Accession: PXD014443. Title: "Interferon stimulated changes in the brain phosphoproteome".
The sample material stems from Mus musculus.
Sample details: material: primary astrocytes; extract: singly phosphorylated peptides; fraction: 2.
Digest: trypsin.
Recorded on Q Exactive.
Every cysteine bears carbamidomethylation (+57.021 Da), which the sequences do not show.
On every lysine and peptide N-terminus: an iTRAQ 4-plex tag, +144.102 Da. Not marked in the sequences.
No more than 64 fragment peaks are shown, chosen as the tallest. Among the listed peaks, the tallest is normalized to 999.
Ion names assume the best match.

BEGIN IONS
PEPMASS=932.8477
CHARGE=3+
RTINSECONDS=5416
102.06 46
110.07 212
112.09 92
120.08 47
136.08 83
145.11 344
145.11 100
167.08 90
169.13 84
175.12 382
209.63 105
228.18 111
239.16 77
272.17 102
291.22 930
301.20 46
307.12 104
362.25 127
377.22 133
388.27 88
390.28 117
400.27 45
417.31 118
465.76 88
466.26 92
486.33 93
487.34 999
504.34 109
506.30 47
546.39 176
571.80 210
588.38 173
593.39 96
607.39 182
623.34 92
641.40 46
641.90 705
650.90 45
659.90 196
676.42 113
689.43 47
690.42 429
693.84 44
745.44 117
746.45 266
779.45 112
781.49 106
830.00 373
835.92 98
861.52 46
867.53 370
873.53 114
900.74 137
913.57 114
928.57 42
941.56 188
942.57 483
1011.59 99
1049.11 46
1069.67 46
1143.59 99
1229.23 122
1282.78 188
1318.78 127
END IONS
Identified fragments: 487.34 [y3] | 291.22 [y1] | 641.90 [b9-H3PO4^2] | 942.57 [y8] | 690.42 [b10-H3PO4^2] | 145.11 [tag ion] | 746.45 [y6] | 659.90 [y12-H3PO4^2] | 941.56 [b7] | 1282.78 [b9-H3PO4] | 607.39 [b8^2] | 588.38 [y4] | 1318.78 [y12-H3PO4] | 417.31 [b1] | 745.44 [b5] | 390.28 [y2] | 913.57 [a7] | 504.34 [b2] | 1011.59 [y9-H3PO4] | 486.33 [b2-H2O] | 689.43 [y5] | 506.30 [y9-H3PO4^2] | 301.20 [b3^2]
Peptide: KSPSGPVKS(ph)PPLS(ph)PVGTTPVK
Conf.: confident
Mods: phosphorylation on S9 and phosphorylation on S13; Monoisotopic mass: 2795.5087 Da; Mass error: +4.5 ppm; Share of listed intensity explained: 56%; Organism: Mus musculus; Measured neutral mass: 2795.521 Da; Order taken from the database: S4-G5, P6-V7, S9-S13, P14-V15